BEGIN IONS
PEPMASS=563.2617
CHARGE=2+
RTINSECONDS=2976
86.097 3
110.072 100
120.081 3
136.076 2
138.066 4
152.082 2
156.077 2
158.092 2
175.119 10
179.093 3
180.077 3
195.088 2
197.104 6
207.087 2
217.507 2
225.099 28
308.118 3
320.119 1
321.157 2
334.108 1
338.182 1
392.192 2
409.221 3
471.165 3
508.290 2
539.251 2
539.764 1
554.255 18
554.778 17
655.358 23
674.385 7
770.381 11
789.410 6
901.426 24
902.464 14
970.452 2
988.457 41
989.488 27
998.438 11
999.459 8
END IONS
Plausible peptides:
1. HSMDFVAYR - 99%
PTMs: none
Chemical formula: C50H72N14O14S
Theoretical neutral mass: 1124.5073 Da
Explained intensity: 71%
Bonds covered: 8 of 8
Protein match: Cytochrome c1, heme protein, mitochondrial (CYC1, P08574)
Residues: 125-133
Protein's organism: Homo sapiens
Precursor neutral mass: 1124.509 Da
Annotation:
* 110.072 = imm. H
* 988.457 = y8
* 225.099 = b2
* 901.426 = y7
* 655.358 = y5
* 554.255 = p-H2O++
* 770.381 = y6
* 175.119 = y1
* 197.104 = a2
* 120.081 = imm. F
* 471.165 = b4
* 409.221 = y3
* 970.452 = y8-H2O
* 508.290 = y4
* 392.192 = y3-NH3
* 321.157 = y2-NH3
* 207.087 = b2-H2O
* 136.076 = imm. Y
* 158.092 = y1-NH3
* 338.182 = y2
* 334.108 = internal SMD

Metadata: Source species: Homo sapiens. Sample conditions: extract: MHC class I immunoprecipitated peptides. Measurement was carried out with no protease digestion. The peptides were measured on orbitrap.